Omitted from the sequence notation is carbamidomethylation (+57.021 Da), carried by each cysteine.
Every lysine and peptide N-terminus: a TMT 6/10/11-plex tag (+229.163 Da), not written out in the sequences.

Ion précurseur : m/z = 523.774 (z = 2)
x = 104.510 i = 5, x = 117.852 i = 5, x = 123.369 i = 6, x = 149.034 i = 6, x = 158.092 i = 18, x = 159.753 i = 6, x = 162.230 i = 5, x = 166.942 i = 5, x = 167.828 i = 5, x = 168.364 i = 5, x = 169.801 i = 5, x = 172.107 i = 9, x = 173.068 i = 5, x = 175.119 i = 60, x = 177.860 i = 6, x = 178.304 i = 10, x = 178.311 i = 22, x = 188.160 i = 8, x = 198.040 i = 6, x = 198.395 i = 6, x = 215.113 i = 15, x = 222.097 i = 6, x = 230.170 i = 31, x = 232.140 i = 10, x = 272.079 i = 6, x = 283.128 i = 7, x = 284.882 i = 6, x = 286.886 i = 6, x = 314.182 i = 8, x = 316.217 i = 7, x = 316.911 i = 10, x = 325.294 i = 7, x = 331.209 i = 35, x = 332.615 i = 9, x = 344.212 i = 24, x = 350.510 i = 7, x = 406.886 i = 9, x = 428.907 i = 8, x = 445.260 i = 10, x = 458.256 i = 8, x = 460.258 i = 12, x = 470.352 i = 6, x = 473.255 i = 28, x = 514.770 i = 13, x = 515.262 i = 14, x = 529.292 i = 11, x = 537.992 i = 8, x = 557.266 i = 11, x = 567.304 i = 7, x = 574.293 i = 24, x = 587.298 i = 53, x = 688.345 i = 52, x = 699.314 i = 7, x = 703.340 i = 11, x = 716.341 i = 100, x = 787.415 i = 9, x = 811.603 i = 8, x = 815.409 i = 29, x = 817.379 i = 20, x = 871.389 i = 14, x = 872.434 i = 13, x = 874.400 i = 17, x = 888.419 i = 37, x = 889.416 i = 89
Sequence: NENEVGR [high, 99%]
PTMs: only the fixed ones | Explained intensity: 57% | Bonds covered: 6 of 6 | Protein match: GDP-mannose 4,6 dehydratase (Gmds, Q8K0C9) | Protein positions: 302-308 | Protein's organism: Mus musculus | Stretches of unproven order: none
Interpreted peaks: 175.119 = y1+ +R, 232.140 = y2+ +G, 331.209 = y3+ +V, 574.293 = y5+ +NE, 703.340 = y6+ +E, 344.212 = b1+ +N, 473.255 = b2+ +E, 587.298 = b3+ +N, 716.341 = b4+ +E, 815.409 = b5+ +V, 872.434 = b6+ +G, 158.092 = y1-NH3+, 215.113 = y2-NH3+, 314.182 = y3-NH3+, 557.266 = y5-NH3+, 699.314 = b4-NH3+, 316.217 = a1+, 445.260 = a2+, 688.345 = a4+, 787.415 = a5+, 514.770 = parent-H2O++, 515.262 = parent-NH3++, 230.170 = tag ion

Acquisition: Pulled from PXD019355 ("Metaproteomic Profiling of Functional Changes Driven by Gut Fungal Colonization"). Taxon: Mus musculus. Recorded for this sample: material: jejunal tissue. Digestion enzyme: trypsin. Spectra were acquired by HCD fragmentation; the instrument was Orbitrap Fusion Lumos.